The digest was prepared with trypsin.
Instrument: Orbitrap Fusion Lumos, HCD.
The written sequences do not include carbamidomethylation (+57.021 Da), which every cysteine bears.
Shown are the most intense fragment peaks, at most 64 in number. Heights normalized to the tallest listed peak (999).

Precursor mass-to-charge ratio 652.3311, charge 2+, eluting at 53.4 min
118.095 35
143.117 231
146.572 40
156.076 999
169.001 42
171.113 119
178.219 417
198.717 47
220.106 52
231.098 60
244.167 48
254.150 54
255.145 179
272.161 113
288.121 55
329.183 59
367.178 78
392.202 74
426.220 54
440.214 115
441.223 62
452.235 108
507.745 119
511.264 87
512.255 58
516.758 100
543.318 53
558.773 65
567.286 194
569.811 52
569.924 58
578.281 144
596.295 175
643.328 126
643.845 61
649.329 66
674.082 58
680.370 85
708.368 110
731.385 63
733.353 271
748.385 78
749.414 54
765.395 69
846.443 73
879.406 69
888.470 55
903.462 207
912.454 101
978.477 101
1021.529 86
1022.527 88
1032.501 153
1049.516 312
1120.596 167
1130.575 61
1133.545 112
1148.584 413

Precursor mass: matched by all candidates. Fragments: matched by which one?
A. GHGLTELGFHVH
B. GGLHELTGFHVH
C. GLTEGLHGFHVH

Select C (GLTEGLHGFHVH). Matched b and y ions stand at 9 for A, 9 for B and 20 for C.

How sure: confident, 99%
Annotation: a2 at 143.117, y1 at 156.076, b2 at 171.113, int. TE at 231.098, a3 at 244.167, b3-H2O at 254.150, y2 at 255.145, b3 at 272.161, int. TEG at 288.121, y6(2+) at 367.178, y3 at 392.202, b5-H2O at 440.214, int. GFHV at 441.223, y8(2+) at 452.235, y9-H2O(2+) at 507.745, y9(2+) at 516.758, y10(2+) at 567.286, y5 at 596.295, prec-H2O(2+) at 643.328, a7 at 680.370, b7 at 708.368, y6 at 733.353, b8 at 765.395, y7 at 846.443, y8 at 903.462, b9 at 912.454, y9 at 1032.501, b10 at 1049.516, a11 at 1120.596, b11-H2O at 1130.575, y10 at 1133.545, b11 at 1148.584